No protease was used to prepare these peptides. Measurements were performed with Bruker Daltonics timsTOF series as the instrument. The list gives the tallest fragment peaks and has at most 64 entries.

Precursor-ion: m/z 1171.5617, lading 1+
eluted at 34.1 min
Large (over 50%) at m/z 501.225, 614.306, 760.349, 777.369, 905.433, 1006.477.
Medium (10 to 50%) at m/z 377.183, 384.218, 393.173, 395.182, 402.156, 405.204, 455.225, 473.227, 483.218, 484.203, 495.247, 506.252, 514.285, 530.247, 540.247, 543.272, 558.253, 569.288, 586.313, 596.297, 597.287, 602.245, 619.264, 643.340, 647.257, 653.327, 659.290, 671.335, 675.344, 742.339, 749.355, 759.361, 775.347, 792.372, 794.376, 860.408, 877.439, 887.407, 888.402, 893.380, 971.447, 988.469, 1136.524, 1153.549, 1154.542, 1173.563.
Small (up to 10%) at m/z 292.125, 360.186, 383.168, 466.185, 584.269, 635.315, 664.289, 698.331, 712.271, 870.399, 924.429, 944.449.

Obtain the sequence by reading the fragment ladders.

The neutral mass calculated from the precursor m/z 1171.5617 and charge 1+ is 1170.554 Da.

Reading the y ions from the C-terminus, with water plus a proton (19.018) as the start:
y? 395.182: +376.164 = a gap (residues unknown)
y? 558.253: +163.071 = Y
y? 671.335: +113.082 = L/I
Difference between MH+ and the last y ion: 500.23 = a gap (residues unknown)

Beginning at a proton (1.007), read the b ions from the N-terminus:
b? 402.156: +401.149 = a gap (residues unknown)
b? 501.225: +99.069 = V
b? 614.306: +113.081 = L/I
b? 777.369: +163.063 = Y
b? 905.433: +128.064 = Q
b? 1006.477: +101.044 = T
MH+ - H2O - last b ion: 147.07 = F

Reading, N- to C-terminus: [gap 401.149]VLYQTF (unresolved stretches are given as masses). L stands for leucine or isoleucine, which have the same mass.

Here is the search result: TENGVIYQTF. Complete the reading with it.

TENG accounts for the 401.149 gap (calc. 401.155).
The whole peptide comes to 1170.556 Da, against 1170.554 measured.

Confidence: 99%
Marked peaks:
YQ internal	292.13
y_3-H2O	377.18
NGVI internal	384.22
YQT internal	393.17
y_3	395.18
b_4	402.16
IYQ internal	405.20
a_5	473.23
b_5-H2O	483.22
b_5-NH3	484.20
b_5	501.23
IYQT internal	506.25
y_4-H2O	540.25
y_4	558.25
a_6	586.31
b_6-H2O	596.30
b_6-NH3	597.29
b_6	614.31
y_5-H2O	653.33
y_5	671.34
b_7-H2O	759.36
b_7-NH3	760.35
b_7	777.37
a_8	877.44
b_8-H2O	887.41
b_8-NH3	888.40
b_8	905.43
y_8-NH3	924.43
b_9-H2O	988.47
b_9	1006.48
p-H2O	1153.55
p-NH3	1154.54